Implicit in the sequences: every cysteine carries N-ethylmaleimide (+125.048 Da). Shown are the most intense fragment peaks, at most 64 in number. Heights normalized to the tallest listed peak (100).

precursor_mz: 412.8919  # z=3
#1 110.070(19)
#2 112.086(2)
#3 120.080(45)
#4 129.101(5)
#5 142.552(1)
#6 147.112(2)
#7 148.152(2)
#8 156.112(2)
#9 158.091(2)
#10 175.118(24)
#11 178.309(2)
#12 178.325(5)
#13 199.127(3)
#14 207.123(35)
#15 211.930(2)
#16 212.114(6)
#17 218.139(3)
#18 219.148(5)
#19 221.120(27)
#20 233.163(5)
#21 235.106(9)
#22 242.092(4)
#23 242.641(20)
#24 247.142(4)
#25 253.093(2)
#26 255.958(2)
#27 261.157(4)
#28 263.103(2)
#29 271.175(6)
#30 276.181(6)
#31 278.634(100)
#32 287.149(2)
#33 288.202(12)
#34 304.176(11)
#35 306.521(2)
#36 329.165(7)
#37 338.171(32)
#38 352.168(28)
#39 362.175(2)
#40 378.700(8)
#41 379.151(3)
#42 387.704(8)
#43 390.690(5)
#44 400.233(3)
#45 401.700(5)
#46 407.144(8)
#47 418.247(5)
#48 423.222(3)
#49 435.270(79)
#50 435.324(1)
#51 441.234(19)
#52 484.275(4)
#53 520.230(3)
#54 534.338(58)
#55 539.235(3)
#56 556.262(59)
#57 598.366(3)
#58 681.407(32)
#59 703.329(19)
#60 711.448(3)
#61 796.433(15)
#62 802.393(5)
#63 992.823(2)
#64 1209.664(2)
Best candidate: RFHDFVFLR
Estimated probability: 0.99
Lower-ranked matches: nothing close
Modified residues: none | Precursor mass error: -2.0 ppm | Intensity explained: 78% | Backbone bonds with an ion: 7 of 8 | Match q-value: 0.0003 | Order not shown by the fragments: R1-F2
Peak annotations: b(4)++ (278.63); y(3) (435.27); b(4) (556.26); y(4) (534.34); immonium F (120.08); y(5) (681.41); b(5)++ (352.17); b(3)++ (221.12); y(1) (175.12); b(5) (703.33); immonium H (110.07); b(3) (441.23); y(6) (796.43); y(2) (288.20); b(2) (304.18); DF-CO internal (235.11); y(2)-NH3 (271.18); a(2) (276.18); b(3)-H2O++ (212.11); b(6)++ (401.70); FV-CO internal (219.15); FL-CO internal (233.16); y(3)-NH3 (418.25); b(6) (802.39); FL internal (261.16); FV internal (247.14); y(3)++ (218.14); b(3)-H2O (423.22); b(4)-NH3 (539.24); DF internal (263.10); HD internal (253.09); y(1)-NH3 (158.09); b(2)-NH3 (287.15); immonium R-NH3 (112.09)

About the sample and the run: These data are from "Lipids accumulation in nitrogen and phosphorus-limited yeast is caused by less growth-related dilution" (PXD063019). The study's record names Yarrowia lipolytica and Rhodotorula toruloides. Sample conditions: strain: IFO0880; material: cells; method: label-free data-dependent acquisition, Orbitrap Fusion Lumos. Digestion: trypsin. Fragmentation type: HCD.